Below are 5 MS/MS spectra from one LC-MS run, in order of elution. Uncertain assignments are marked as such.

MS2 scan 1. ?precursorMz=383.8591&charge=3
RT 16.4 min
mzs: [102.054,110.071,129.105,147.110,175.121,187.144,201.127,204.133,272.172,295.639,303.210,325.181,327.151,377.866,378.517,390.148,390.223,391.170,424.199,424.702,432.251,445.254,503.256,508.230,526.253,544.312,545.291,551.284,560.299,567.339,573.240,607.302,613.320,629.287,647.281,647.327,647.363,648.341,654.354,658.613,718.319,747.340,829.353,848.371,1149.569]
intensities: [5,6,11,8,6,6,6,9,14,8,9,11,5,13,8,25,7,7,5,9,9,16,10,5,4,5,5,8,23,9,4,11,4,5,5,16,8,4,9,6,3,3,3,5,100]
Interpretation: DHHISGAEVGK [high]
Elemental formula: C48H76N16O17 | Error: -1.7 ppm | Explained intensity: 24% | Protein: non-specific serine/threonine protein kinase (TSSK2, A0A6D2Y6B5)
Assigned peaks: 147.110 is y1 +K; 204.133 is y2 +G; 560.299 is y6; 647.327 is y7 +S; 390.148 is b3 +DHH; 295.639 is b5 2+ +IS; 647.281 is b6 +G; 718.319 is b7 +A; 829.353 is b8-H2O; 102.054 is Imm-E; 110.071 is Imm-H

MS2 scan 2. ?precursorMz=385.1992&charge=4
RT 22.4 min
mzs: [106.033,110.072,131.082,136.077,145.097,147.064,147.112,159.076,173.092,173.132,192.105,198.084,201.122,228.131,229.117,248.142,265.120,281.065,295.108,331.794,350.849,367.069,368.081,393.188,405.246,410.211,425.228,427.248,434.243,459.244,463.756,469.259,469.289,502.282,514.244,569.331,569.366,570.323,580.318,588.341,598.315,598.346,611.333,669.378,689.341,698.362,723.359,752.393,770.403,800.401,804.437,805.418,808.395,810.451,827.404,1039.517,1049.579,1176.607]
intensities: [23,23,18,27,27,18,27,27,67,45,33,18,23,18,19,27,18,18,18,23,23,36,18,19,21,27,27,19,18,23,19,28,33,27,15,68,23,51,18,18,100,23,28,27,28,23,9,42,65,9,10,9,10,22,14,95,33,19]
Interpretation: no reliable match

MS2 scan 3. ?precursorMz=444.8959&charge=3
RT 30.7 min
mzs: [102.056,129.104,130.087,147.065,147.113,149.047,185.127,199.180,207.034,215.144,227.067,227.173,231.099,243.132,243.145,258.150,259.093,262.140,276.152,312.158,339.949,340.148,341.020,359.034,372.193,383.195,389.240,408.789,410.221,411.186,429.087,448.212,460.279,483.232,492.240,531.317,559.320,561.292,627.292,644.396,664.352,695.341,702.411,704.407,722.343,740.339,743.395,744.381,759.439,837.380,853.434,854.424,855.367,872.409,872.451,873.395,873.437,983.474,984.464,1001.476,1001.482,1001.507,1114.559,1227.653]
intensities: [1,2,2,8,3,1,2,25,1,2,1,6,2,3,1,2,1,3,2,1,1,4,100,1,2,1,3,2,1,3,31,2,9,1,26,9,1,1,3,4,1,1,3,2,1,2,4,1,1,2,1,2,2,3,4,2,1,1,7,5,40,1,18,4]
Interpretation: unassigned

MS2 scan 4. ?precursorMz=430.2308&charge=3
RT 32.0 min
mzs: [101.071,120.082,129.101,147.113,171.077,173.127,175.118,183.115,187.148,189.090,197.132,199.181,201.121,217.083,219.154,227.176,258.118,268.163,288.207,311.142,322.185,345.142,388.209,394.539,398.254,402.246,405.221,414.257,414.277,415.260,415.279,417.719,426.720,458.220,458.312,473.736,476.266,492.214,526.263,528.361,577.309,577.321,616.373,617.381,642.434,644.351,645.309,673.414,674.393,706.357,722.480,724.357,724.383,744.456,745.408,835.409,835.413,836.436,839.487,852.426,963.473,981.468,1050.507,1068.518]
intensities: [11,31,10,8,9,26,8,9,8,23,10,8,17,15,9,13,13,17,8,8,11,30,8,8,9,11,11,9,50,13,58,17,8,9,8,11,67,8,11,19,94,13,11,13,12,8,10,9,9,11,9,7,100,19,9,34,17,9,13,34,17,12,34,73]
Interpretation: unidentified

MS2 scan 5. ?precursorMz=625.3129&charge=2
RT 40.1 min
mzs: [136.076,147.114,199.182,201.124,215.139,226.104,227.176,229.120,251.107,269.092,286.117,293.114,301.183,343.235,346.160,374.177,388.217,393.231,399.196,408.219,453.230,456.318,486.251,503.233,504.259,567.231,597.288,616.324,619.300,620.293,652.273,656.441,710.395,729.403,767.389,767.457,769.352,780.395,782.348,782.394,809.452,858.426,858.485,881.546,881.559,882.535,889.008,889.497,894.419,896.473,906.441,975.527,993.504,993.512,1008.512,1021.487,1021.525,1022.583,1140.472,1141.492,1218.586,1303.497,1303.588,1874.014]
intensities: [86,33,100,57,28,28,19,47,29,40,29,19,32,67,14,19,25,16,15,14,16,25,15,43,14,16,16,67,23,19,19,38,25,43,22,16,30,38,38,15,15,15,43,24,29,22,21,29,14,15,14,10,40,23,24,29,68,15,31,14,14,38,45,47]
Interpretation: EVYELLDSPGK [low]
Assigned peaks: 147.114 is y1 +K; 301.183 is y3 +PG; 388.217 is y4 +S; 503.233 is y5 +D; 616.324 is y6 +L; 729.403 is y7 +L; 1021.525 is y9 +YE; 229.120 is b2 +EV; 374.177 is b3-H2O; 201.124 is a2; 136.076 is Imm-Y

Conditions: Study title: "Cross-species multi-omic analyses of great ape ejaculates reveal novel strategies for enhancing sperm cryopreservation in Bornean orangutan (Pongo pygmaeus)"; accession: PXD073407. Organisms in this study: Pan troglodytes and Pongo pygmaeus. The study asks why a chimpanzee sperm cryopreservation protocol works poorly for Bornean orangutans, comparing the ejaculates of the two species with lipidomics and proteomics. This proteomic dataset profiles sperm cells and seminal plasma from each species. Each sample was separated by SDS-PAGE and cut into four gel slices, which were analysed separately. Sample conditions: material: sperm cells. Digestion protease: trypsin. Spectrometer: Orbitrap Fusion.